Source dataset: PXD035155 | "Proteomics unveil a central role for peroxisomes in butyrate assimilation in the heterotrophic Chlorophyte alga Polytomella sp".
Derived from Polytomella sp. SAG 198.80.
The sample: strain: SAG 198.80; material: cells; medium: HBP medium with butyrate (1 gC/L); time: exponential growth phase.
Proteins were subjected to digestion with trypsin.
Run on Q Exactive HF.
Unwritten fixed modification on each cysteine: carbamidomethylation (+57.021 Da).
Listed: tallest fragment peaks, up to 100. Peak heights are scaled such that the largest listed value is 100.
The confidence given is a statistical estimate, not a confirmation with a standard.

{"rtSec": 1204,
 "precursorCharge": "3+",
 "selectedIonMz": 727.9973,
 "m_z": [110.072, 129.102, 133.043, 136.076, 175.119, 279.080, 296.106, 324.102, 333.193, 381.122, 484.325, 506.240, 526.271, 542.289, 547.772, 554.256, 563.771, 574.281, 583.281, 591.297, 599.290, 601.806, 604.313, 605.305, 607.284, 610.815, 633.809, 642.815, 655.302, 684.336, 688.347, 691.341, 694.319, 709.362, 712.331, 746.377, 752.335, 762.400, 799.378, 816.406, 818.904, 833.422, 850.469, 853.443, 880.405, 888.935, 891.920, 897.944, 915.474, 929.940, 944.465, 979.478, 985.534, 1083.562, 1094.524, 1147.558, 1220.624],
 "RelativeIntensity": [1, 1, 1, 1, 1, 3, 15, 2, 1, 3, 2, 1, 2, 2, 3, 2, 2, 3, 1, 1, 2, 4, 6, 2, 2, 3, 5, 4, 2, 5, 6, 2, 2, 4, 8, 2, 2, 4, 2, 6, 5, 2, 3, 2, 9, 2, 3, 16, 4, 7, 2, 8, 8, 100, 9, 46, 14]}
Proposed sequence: CYGTSSLEHPAVQM[Oxidation]VAMER
Assignment confidence: very high, 99%
PTMs: oxidation on M14; Elemental formula: C90H144N26O31S3; Precursor error: +2.2 ppm; Explained intensity: 72%; Backbone bonds with an ion: 10 of 18; Precursor neutral mass: 2180.970 Da
Peaks accounted for: y1 +R = 175.12, y4 +AME = 506.24, y5 +V = 605.31, y6 +M[Oxidation] = 752.34, y7 +Q = 880.41, y8 +V = 979.48, y10 +PA = 1147.56, y10++ = 574.28, y11++ +H = 642.82, y17++ = 929.94, b2 +CY = 324.10, b3 +G = 381.12, y6-CH4SO = 688.35, y7-CH4SO = 816.41, y8-CH4SO = 915.47, y10-CH4SO = 1083.56, y10-CH4SO++ = 542.29, y11-CH4SO = 1220.62, y11-CH4SO++ = 610.82, y11-H2O++ = 633.81, y17-CH4SO++ = 897.94, a1 = 133.04, a2 = 296.11, imm H = 110.07, imm Y = 136.08